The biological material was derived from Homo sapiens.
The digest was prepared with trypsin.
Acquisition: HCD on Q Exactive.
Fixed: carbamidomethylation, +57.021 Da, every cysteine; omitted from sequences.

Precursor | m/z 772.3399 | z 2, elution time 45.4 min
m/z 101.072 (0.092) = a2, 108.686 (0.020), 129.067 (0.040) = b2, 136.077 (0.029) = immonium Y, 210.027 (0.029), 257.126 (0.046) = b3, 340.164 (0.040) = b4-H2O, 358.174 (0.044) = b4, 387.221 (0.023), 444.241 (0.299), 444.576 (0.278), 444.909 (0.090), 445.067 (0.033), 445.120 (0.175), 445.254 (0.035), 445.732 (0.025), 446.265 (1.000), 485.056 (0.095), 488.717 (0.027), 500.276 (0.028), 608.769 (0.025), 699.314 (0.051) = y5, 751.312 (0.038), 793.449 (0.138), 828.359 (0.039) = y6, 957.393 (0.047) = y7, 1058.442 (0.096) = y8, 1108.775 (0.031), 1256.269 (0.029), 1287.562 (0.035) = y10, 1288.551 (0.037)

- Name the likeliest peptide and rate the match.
  GAQTQTEEEMTRY (confident, 99%)